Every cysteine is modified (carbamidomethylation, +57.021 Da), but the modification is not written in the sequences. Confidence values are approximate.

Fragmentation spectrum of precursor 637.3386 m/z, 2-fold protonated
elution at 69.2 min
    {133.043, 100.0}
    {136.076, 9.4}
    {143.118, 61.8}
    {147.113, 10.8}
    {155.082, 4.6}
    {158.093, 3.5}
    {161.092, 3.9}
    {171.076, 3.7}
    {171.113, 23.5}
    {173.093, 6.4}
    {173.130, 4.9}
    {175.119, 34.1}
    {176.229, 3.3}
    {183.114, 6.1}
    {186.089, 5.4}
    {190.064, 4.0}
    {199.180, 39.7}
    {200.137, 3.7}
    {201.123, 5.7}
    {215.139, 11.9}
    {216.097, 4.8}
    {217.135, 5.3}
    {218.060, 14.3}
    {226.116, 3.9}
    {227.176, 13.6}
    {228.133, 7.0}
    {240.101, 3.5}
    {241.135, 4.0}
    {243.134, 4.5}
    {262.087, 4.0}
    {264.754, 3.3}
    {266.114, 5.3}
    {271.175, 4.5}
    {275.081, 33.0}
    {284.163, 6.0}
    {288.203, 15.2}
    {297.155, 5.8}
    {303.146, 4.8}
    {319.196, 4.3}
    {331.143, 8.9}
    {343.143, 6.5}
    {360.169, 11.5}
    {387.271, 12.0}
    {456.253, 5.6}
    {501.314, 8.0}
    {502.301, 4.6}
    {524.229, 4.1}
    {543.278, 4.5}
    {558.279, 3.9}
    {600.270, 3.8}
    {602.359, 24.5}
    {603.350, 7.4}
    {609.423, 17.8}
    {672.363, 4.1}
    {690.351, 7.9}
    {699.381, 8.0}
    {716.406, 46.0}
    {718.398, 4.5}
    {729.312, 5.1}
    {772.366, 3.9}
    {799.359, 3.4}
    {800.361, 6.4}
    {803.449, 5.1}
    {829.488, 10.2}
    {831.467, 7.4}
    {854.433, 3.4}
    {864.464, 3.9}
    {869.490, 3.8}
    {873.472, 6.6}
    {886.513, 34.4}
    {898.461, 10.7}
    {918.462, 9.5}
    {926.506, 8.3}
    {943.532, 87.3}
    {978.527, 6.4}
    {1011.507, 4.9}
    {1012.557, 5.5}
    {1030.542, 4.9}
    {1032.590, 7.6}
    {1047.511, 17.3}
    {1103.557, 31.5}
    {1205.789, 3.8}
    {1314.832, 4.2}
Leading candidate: GLCGGLNTNVLR [99%]
Modifications: only the fixed ones | Molecular formula: C52H92N18O17S | Calculated monoisotopic mass: 1272.6609 Da | Matched intensity: 61% | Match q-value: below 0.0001 | Organism: Cupriavidus metallidurans | Precursor neutral mass: 1272.663 Da | Order taken from the database: G1-L2
Annotation: imm. C(cam) 133.043 | a2 143.118 | y1-NH3 158.093 | b2 171.113 | y1 175.119 | internal CG-CO 190.064 | internal LN-CO 200.137 | internal NT 216.097 | internal CG 218.060 | internal LN 228.133 | y2-NH3 271.175 | internal CGG 275.081 | y2 288.203 | a3 303.146 | b3 331.143 | y3 387.271 | y4 501.314 | y10-H2O²⁺ 543.278 | y5 602.359 | y6-NH3 699.381 | y6 716.406 | y7 829.488 | y8-NH3 869.490 | y8 886.513 | y9-NH3 926.506 | y9 943.532 | y10 1103.557

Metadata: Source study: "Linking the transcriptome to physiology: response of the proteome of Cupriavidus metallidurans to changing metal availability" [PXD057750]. The specimen is from Cupriavidus metallidurans CH34. Conditions of this sample: medium: Tris-buffered mineral salt medium with sodium gluconate. Digestion was done with trypsin. Instrument used: Orbitrap Exploris 480. Fragmentation used: HCD.